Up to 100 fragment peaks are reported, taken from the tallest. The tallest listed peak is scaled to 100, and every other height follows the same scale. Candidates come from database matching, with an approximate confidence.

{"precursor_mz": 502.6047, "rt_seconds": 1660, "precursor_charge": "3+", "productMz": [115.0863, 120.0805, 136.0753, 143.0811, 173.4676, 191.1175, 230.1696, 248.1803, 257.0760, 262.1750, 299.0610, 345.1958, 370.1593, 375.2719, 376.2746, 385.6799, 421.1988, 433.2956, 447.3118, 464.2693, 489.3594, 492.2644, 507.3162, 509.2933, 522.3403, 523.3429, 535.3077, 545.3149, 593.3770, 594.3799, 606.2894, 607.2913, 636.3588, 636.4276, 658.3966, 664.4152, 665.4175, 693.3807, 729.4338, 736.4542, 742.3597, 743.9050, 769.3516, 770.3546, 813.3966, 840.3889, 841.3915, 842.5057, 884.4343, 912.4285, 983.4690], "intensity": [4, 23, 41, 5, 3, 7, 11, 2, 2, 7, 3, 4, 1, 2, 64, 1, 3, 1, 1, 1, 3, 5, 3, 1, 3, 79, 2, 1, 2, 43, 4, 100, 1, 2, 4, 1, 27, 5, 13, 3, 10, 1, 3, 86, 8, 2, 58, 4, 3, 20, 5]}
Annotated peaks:
internal AA-CO	115.0863
imm(F)	120.0805
imm(Y)	136.0753
internal AA	143.0811
whole tag	230.1696
y2++	262.1750
b1+	345.1958
y1+	376.2746
a2+	464.2693
b2+	492.2644
y2+	523.3429
y3+	594.3799
b3+	607.2913
y4+	665.4175
y5+	736.4542
a4+	742.3597
b4+	770.3546
a5+	813.3966
b5+	841.3915
a6+	884.4343
b6+	912.4285
b7+	983.4690
Call: (+229.16)-DFDYAAAFK(+229.16)
Confidence: 99%
PTMs: a TMT 6/10/11-plex tag on the N-terminus and a TMT 6/10/11-plex tag on K9; Chemical formula: C66[13C]8H106N12[15N]2O19; Calculated monoisotopic mass: 1504.7968 Da; Intensity explained: 88%; Cleavages seen: 8 of 8; Species: Chaetomium thermophilum; Precursor neutral mass: 1504.792 Da

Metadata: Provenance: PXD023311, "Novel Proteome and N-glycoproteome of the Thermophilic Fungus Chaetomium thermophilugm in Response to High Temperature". The sample comes from Thermochaetoides thermophila. Experimental condition: strain: CGMCC 3.17990; material: mycelium; medium: CCM medium; time: 3 days growth; temperature: 30, 50 and 55 °C mixed in one TMT set; fraction: 3. Digest: trypsin. The peptide ions were fragmented by HCD; the mass spectrometer was Q Exactive Plus.